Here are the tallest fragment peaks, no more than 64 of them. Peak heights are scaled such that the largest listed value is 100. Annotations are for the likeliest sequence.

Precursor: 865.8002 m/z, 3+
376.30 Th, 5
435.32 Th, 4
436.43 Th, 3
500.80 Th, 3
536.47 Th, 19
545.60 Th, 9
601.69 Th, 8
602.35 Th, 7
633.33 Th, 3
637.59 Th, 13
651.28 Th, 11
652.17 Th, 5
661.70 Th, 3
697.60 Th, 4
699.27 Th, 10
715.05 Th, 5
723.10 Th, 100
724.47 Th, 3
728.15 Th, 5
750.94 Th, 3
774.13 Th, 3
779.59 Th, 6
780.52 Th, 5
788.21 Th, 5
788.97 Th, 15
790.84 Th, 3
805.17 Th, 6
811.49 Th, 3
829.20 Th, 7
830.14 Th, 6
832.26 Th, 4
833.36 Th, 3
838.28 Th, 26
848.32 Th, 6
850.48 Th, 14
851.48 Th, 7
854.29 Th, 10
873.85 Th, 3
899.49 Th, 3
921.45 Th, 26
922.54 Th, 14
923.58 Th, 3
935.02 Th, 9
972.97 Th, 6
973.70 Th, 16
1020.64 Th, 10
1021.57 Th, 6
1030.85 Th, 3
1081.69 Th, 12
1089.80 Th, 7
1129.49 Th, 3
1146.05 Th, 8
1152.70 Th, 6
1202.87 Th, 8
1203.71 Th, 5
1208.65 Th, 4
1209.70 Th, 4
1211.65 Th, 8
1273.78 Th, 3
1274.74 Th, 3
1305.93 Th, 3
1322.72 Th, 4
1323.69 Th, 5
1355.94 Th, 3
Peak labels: y3 +FLR (435.32), y4 +T (536.47), y5 +D (651.28), y7 +QA (850.48), y8 +A (921.45), y9 +V (1020.64), y11 +GM (1208.65), y12 +N (1322.72), y13++ +A (697.60), b9 (1089.80), b9++ (545.60), b10 +L (1202.87), b11 +A (1273.78), b11++ (637.59), b13++ +NG (723.10), b15++ +MV (838.28), b19++ (1030.85), y5-H2O (633.33), y5 M+1 (652.17), y7 M+1 (851.48), y8 M+1 (922.54), y9 M+1 (1021.57), b10 M+1 (1203.71), b11 M+1 (1274.74)
Top candidate: (+229.16)-LFLGAADTALANGMVAQADTFLR
Confidence: 0.99
From protein: UPF0505 protein C16orf62 (PAPYR_9680, A0ABQ8UAL4)
Protein positions: 808-830
Taxon: Paratrimastix pyriformis
Residues whose order the peaks leave open: L1-A9, Q17-A18, F21-R23

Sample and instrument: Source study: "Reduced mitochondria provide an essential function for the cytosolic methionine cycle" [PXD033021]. The sample is from Paratrimastix pyriformis. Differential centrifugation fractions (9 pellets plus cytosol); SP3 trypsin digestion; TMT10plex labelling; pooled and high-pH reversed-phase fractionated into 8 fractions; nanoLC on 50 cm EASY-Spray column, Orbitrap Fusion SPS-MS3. Sample details: material: cells; tmt channels: differential centrifugation subcellular fractions (LOPIT). Digestion: trypsin. Data were collected with CID fragmentation on Orbitrap Fusion. Fragment masses are of low resolution, good to about 0.5 m/z.